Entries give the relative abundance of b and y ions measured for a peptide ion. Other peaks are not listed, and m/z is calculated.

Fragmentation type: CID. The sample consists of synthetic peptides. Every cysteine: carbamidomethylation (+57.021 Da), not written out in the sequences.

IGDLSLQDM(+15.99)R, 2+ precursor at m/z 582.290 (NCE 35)
171.113|14 [b2];
175.119|10 [y1];
286.140|366 [b3];
322.154|266 [y2];
339.666|5 [y5²⁺];
383.182|14 [y6²⁺];
399.224|163 [b4];
437.181|398 [y3];
439.724|93 [y7²⁺];
486.256|160 [b5];
497.237|64 [y8²⁺];
525.748|75 [y9²⁺];
565.240|670 [y4];
599.340|105 [b6];
678.324|496 [y5];
727.398|178 [b7];
765.356|999 [y6];
842.425|219 [b8];
878.440|170 [y7];
989.461|70 [b9];
993.467|82 [y8];
1050.488|113 [y9]

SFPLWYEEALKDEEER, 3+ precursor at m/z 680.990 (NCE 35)
235.108|40 [b2];
281.627|1 [y4²⁺];
304.162|8 [y2];
332.160|4 [b3];
339.140|1 [y5²⁺];
403.188|5 [y6²⁺];
433.204|1 [y3];
445.245|10 [b4];
459.730|1 [y7²⁺];
495.249|3 [y8²⁺];
559.770|8 [y9²⁺];
562.247|6 [y4];
624.291|9 [y10²⁺];
631.324|12 [b5];
677.274|1 [y5];
705.823|41 [y11²⁺];
740.361|2 [b12²⁺];
794.387|3 [b6];
798.862|90 [y12²⁺];
805.369|1 [y6];
855.404|42 [y13²⁺];
869.404|5 [b14²⁺];
903.931|999 [y14²⁺];
923.430|2 [b7];
933.925|1 [b15²⁺];
977.465|2 [y15²⁺];
989.490|1 [y8];
1052.472|1 [b8];
1118.532|1 [y9];
1123.510|1 [b9];
1236.594|2 [b10]

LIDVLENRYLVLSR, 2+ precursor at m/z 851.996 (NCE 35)
262.151|9 [y2];
342.202|47 [b3];
375.235|29 [y3];
441.271|17 [b4];
453.780|8 [y7²⁺];
474.303|33 [y4];
477.274|3 [b8²⁺];
510.801|225 [y8²⁺];
554.355|7 [b5];
558.806|6 [b9²⁺];
575.322|9 [y9²⁺];
587.388|34 [y5];
615.348|7 [b10²⁺];
631.864|25 [y10²⁺];
664.882|11 [b11²⁺];
681.399|999 [y11²⁺];
683.397|27 [b6];
721.424|11 [b12²⁺];
738.912|66 [y12²⁺];
750.451|86 [y6];
764.940|3 [b13²⁺];
795.454|15 [y13²⁺];
797.440|9 [b7];
906.552|6 [y7];
953.541|36 [b8];
1020.595|23 [y8];
1116.605|29 [b9];
1149.637|6 [y9];
1229.689|55 [b10];
1262.722|5 [y10];
1328.757|78 [b11];
1361.790|1 [y11];
1441.841|42 [b12];
1476.817|3 [y12];
1528.873|51 [b13]

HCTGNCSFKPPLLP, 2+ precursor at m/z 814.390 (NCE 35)
298.097|16 [b2];
399.145|6 [b3];
406.257|1 [y7²⁺];
439.292|8 [y4];
456.166|2 [b4];
529.789|1 [y9²⁺];
536.344|108 [y5];
546.721|2 [b9²⁺];
570.209|9 [b5];
595.247|3 [b10²⁺];
615.321|2 [y11²⁺];
643.774|4 [b11²⁺];
664.439|30 [y6];
665.845|5 [y12²⁺];
700.316|112 [b12²⁺];
730.240|26 [b6];
745.860|15 [y13²⁺];
756.858|999 [b13²⁺];
817.272|4 [b7];
898.540|14 [y8];
964.340|66 [b8];
1058.570|7 [y9];
1092.435|114 [b9];
1172.613|7 [y10];
1189.488|3 [b10];
1229.635|12 [y11];
1286.541|3 [b11];
1330.682|30 [y12];
1399.625|12 [b12];
1490.713|4 [y13];
1512.709|6 [b13]

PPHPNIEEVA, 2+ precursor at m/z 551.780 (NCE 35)
189.123|37 [y2];
195.113|1 [b2];
318.166|8 [y3];
328.679|3 [b6²⁺];
332.172|23 [b3];
393.201|31 [b7²⁺];
429.224|5 [b4];
447.209|16 [y4];
457.722|547 [b8²⁺];
503.254|3 [y9²⁺];
507.256|999 [b9²⁺];
543.267|143 [b5];
560.293|1 [y5];
656.352|55 [b6];
674.336|1 [y6];
771.388|35 [y7];
785.394|46 [b7];
908.447|1 [y8];
914.437|487 [b8];
1005.500|1 [y9];
1013.505|19 [b9]

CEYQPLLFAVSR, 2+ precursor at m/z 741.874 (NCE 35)
262.151|65 [y2];
290.081|151 [b2];
361.219|34 [y3];
403.250|8 [y7²⁺];
432.257|133 [y4];
453.144|208 [b3];
579.325|204 [y5];
581.202|322 [b4];
597.338|13 [y10²⁺];
661.859|5 [y11²⁺];
678.255|29 [b5];
692.409|92 [y6];
791.339|51 [b6];
805.493|35 [y7];
902.546|999 [y8];
904.423|148 [b7];
1030.604|213 [y9];
1051.492|97 [b8];
1122.529|31 [b9];
1193.668|219 [y10];
1221.597|73 [b10];
1308.629|18 [b11];
1322.710|3 [y11]

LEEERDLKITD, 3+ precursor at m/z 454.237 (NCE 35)
134.045|6 [y1];
235.092|27 [y2];
243.134|155 [b2];
295.181|1 [y5²⁺];
329.164|9 [b5²⁺];
348.177|10 [y3];
352.695|2 [y6²⁺];
372.177|15 [b3];
386.677|17 [b6²⁺];
430.745|32 [y7²⁺];
443.219|8 [b7²⁺];
476.271|18 [y4];
495.267|102 [y8²⁺];
501.219|4 [b4];
507.267|28 [b8²⁺];
559.788|999 [y9²⁺];
563.809|28 [b9²⁺];
589.356|29 [y5];
614.333|88 [b10²⁺];
624.309|462 [y10²⁺];
657.320|2 [b5];
704.383|10 [y6];
772.347|9 [b6];
860.484|2 [y7];
885.431|13 [b7];
1013.526|5 [b8]

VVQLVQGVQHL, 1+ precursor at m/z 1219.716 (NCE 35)
397.219|6 [y3];
440.287|98 [b4];
496.288|19 [y4];
539.355|91 [b5];
553.309|271 [y5];
667.414|108 [b6];
681.368|88 [y6];
724.435|277 [b7];
780.436|191 [y7];
823.504|484 [b8];
893.520|93 [y8];
951.562|247 [b9];
1021.579|40 [y9];
1088.621|999 [b10];
1120.647|52 [y10]

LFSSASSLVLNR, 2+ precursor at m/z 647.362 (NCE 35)
261.160|283 [b2];
289.162|155 [y2];
348.192|112 [b3];
351.219|34 [y6²⁺];
402.246|461 [y3];
430.253|57 [y8²⁺];
435.224|80 [b4];
501.314|426 [y4];
506.261|266 [b5];
517.285|372 [y10²⁺];
590.820|363 [y11²⁺];
593.293|279 [b6];
614.398|750 [y5];
680.325|61 [b7];
701.430|336 [y6];
788.462|950 [y7];
793.409|72 [b8];
859.500|405 [y8];
892.477|174 [b9];
946.532|251 [y9];
1005.562|173 [b10];
1033.564|999 [y10];
1119.604|165 [b11];
1180.632|15 [y11]